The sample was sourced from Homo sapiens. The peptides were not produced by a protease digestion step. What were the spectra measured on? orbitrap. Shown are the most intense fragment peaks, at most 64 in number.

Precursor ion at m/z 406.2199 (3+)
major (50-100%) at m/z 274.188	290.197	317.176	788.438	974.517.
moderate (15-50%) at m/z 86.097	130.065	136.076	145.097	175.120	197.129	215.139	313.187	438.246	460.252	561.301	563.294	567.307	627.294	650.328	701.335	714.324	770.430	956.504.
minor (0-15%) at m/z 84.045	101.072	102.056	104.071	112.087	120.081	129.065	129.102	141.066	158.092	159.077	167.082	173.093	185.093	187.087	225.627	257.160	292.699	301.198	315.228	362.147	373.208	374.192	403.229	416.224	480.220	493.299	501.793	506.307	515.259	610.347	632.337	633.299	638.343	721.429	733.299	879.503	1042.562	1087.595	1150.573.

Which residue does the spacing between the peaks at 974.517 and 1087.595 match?
Gap: 113.078 | Match: leucine or isoleucine (L/I) | Residue mass: 113.084

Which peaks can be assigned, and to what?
{"y1 +R": 175.120, "y2 +V": 274.188, "y3 +E": 403.229, "y4 +G": 460.252, "y5 +T": 561.301, "y6 +A": 632.337, "y7 +R": 788.438, "y8 +W": 974.517, "y9 +L": 1087.595, "y1-NH3": 158.092, "y2-NH3": 257.160, "y7-H2O": 770.430, "y8-H2O": 956.504, "b4-H2O": 567.307, "b5-H2O": 638.343, "a1": 102.056, "a2": 215.139, "internal TG-H2O": 141.066, "internal AT-CO": 145.097, "internal TG": 159.077, "internal AT": 173.093, "Imm-E-H2O": 84.045, "Imm-L/I": 86.097, "Imm-R-NH3": 112.087}

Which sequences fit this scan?
ELWRATGEVR (99%)

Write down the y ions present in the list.
y1, y2, y3, y4, y5, y6, y7, y8 and y9.

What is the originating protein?
N-acylglucosamine 2-epimerase (RENBP, P51606), residues 143 to 152.

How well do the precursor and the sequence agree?
Error in ppm: +1.5 (calculated m/z 406.2193).